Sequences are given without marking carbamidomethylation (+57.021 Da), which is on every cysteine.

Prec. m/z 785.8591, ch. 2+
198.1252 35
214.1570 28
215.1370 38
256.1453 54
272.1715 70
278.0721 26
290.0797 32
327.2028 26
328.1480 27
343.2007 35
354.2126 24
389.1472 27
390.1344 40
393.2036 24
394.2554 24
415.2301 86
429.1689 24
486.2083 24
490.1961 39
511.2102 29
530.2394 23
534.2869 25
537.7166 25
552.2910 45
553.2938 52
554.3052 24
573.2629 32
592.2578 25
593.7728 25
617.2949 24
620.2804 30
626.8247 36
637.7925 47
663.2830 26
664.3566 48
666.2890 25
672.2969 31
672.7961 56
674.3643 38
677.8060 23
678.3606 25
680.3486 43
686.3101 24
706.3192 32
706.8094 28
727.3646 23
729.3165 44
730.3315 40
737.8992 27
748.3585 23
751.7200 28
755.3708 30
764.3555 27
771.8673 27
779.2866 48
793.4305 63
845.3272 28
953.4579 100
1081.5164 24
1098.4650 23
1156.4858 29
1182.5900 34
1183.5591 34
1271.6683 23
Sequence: LDCTQCLQHPWL
Estimated probability: 99%
Elemental formula: C68H103N19O20S2; Precursor mass error: -2.0 ppm; Share of listed intensity explained: 25%; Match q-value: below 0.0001; Protein: Myosin light chain kinase, smooth muscle (MYLK, Q15746); Protein positions: 1708-1719; Taxon: Homo sapiens; Cleavage: one end was not made by the enzyme; Residues whose order the peaks leave open: D2-C3, P10-L12
Matched peaks: y7+ 953.46, y3+ 415.23, y6+ 793.43, y4+ 552.29, y11++ 729.32, y5+ 680.35, b4+ 490.20, b9+ 1156.49, b3+ 389.15, y10-NH3++ 663.28, y8+ 1081.52, int QCLQ 530.24

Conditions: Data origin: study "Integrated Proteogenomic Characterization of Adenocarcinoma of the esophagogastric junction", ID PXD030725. Species sampled: Homo sapiens. Recorded for this sample: material: esophagogastric junction tissue. Digest: trypsin. MS used: autoflex.